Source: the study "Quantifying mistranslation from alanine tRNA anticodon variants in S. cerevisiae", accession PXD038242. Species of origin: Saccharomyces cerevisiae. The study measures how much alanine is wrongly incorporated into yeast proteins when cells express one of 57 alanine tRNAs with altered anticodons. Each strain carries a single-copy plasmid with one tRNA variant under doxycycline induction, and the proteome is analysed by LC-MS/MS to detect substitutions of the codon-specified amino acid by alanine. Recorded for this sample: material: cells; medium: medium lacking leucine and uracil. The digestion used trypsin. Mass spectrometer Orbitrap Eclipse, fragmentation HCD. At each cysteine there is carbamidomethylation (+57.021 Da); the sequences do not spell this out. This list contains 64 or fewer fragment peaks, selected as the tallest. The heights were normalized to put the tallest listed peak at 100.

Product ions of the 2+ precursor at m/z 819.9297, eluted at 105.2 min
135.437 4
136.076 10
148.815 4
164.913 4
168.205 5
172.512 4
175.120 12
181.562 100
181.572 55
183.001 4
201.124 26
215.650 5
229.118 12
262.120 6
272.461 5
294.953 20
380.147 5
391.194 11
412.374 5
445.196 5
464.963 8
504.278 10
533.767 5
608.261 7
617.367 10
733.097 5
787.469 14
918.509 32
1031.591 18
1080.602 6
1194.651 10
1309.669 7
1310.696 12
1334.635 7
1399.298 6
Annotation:
m/z 175.120: y1 +R
m/z 391.194: y3 +SE
m/z 504.278: y4 +L
m/z 617.367: y5 +I
m/z 787.469: y6 +K(ac)
m/z 918.509: y7 +M
m/z 1031.591: y8 +L
m/z 1194.651: y9 +Y
m/z 1309.669: y10 +D
m/z 229.118: b2 +DL
m/z 445.196: b4 +TD
m/z 608.261: b5 +Y
m/z 201.124: a2
m/z 380.147: int(TDY)
m/z 136.076: imm(Y)
Likeliest peptide: DLTDYLMK(ac)ILSER
Conf.: 99%
Modifications: acetylation on K8 | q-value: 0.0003 | Protein's organism: Saccharomyces cerevisiae | Precursor neutral mass: 1637.845 Da